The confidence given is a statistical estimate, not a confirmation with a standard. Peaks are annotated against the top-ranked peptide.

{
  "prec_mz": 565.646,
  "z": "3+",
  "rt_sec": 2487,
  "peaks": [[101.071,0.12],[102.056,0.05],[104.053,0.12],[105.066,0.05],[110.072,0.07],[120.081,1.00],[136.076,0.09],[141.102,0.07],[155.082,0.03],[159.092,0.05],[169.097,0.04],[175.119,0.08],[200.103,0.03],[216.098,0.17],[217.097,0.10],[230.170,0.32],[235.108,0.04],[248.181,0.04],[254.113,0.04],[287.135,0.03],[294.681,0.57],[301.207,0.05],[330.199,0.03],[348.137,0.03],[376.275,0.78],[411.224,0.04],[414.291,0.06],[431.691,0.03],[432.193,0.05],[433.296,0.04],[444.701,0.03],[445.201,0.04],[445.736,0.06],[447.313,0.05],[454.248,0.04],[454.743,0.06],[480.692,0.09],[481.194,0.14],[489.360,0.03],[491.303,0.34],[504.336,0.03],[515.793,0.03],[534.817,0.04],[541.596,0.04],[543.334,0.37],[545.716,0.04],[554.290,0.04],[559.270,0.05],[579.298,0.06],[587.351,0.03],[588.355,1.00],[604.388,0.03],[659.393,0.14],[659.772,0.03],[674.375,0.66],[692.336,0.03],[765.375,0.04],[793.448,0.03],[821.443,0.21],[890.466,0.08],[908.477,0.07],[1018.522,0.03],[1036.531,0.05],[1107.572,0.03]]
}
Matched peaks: Q immonium (101.071); E immonium (102.056); M immonium (104.053); F immonium (120.081); AP-CO internal (141.102); AP internal (169.097); QA internal (200.103); SQ internal (216.098); FS-H2O internal (217.097); intact tag (230.170); FS internal (235.108); SQA internal (287.135); y3²⁺ (294.681); b1 (301.207); y4²⁺ (330.199); y1 (376.275); b2 (414.291); y2 (491.303); b3 (543.334); y3 (588.355); y4 (659.393); b4 (674.375); a5 (793.448); b5 (821.443); b6-H2O (890.466); b6 (908.477); b7-H2O (1018.522); b7 (1036.531); b8 (1107.572)
ID: [TMT6plex]-ALEMFSQAPDK[TMT6plex]
Confidence: high, 99%
PTMs: a TMT 6/10/11-plex tag on the N-terminus and a TMT 6/10/11-plex tag on K11
Formula: C70[13C]8H125N15[15N]2O22S
Calculated monoisotopic mass: 1693.9115 Da
Share of listed intensity explained: 80%
Backbone bonds with an ion: 10 of 10
Source protein: histidine kinase (DQK91_00690, A0A6P1ZL03)
Protein positions: 884-894
Protein's organism: Oceanidesulfovibrio marinus
Observed mass: 1693.916 Da

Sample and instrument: This sample is of Oceanidesulfovibrio marinus origin. Sample details: run type: fraction series; strain: CS1; material: cells. Enzymatic digestion was performed using trypsin. The instrument in this experiment was Q Exactive Plus; ions were fragmented by HCD.